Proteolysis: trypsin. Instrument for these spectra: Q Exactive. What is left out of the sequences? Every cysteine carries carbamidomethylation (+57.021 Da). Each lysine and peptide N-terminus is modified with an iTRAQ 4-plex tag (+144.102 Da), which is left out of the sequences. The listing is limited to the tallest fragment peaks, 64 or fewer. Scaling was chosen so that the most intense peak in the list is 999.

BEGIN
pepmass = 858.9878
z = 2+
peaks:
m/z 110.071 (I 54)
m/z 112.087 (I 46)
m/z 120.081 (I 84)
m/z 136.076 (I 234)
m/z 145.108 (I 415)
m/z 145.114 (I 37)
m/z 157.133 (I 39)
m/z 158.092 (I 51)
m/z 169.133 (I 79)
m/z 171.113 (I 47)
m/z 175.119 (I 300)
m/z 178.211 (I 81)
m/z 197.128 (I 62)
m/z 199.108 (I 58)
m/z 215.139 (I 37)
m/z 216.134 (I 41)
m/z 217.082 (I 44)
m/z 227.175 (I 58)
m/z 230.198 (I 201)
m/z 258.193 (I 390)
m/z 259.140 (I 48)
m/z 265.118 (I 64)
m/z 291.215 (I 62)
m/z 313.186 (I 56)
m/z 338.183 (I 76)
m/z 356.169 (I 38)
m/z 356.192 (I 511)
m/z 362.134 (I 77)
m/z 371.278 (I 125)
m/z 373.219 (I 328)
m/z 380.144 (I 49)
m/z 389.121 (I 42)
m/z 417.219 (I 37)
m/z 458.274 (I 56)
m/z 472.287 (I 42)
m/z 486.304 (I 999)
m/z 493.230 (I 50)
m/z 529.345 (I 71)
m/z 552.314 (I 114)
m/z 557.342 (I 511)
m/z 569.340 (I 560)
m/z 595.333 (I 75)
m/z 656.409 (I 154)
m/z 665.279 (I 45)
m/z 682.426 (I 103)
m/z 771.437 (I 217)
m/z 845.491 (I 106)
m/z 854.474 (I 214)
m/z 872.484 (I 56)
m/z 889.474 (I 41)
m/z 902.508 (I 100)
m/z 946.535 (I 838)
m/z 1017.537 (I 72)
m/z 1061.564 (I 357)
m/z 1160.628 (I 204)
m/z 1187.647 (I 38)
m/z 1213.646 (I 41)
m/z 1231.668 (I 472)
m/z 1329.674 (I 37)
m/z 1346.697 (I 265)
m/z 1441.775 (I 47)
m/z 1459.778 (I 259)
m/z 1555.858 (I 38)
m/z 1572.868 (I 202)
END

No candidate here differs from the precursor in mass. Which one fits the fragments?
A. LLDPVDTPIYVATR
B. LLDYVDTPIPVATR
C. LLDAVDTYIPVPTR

C, LLDAVDTYIPVPTR. The counts of b and y ions that match are 8 for A, 9 for B and 19 for C.

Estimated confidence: firm
Peak labels: 486.30 [b(3)+] | 946.54 [y(8)+] | 569.34 [y(5)+] | 356.19 [y(3)-NH3+] | 557.34 [b(4)+] | 1231.67 [y(11)+] | 145.11 [tag ion] | 258.19 [b(1)+] | 1061.56 [y(9)+] | 373.22 [y(3)+] | 175.12 [y(1)+] | 1346.70 [y(12)+] | 1459.78 [y(13)+] | 136.08 [immonium Y] | 771.44 [b(6)+] | 854.47 [b(7)-H2O+] | 1160.63 [y(10)+] | 230.20 [a(1)+] | 656.41 [b(5)+] | 371.28 [b(2)+] | 552.31 [y(5)-NH3+] | 845.49 [y(7)+] | 682.43 [y(6)+] | 169.13 [PV-CO internal] | 362.13 [DTY-H2O internal] | 1017.54 [b(8)-H2O+] | 529.35 [a(4)+] | 265.12 [TY internal] | 197.13 [PV internal] | 199.11 [PT internal] | 872.48 [b(7)+] | 158.09 [y(1)-NH3+] | 493.23 [DTYI internal] | 380.14 [DTY internal] | 259.14 [y(2)-NH3+] | 171.11 [AV internal] | 1441.78 [y(13)-H2O+] | 112.09 [immonium R-NH3] | 217.08 [DT internal] | 472.29 [y(4)+] | 1213.65 [y(11)-H2O+] | 1329.67 [y(12)-NH3+]